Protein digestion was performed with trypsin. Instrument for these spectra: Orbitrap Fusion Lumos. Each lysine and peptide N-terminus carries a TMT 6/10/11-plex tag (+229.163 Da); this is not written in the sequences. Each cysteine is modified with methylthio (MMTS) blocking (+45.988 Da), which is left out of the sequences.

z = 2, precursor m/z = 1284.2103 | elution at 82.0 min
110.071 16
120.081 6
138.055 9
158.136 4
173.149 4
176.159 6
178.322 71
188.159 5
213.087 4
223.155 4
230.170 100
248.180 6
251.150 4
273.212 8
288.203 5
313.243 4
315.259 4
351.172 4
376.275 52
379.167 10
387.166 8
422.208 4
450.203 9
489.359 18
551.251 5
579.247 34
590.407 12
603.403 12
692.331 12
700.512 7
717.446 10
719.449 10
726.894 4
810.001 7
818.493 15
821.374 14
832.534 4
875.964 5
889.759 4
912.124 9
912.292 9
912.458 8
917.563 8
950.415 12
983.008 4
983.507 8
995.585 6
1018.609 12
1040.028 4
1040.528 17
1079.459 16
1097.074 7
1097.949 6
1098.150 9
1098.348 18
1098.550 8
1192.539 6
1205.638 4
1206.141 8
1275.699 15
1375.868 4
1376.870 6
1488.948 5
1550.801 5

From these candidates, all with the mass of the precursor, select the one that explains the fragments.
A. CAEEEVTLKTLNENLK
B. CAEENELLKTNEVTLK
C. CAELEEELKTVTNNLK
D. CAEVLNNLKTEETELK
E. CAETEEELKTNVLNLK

CAELEEELKTVTNNLK, choice C.

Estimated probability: 99%
Annotation:
mz,ion
376.275,y1 +K
489.359,y2 +L
603.403,y3 +N
717.446,y4 +N
818.493,y5 +T
917.563,y6 +V
1018.609,y7 +T
1375.868,y8 +K
1488.948,y9 +L
379.167,b1 +C
450.203,b2 +A
579.247,b3 +E
692.331,b4 +L
821.374,b5 +E
950.415,b6 +E
1079.459,b7 +E
1192.539,b8 +L
983.008,b13^2
1040.028,b14^2 +N
351.172,a1
422.208,a2
551.251,a3
1275.699,p-NH3^2
230.170,whole tag
983.507,b13^2 M+1
1376.870,y8 M+1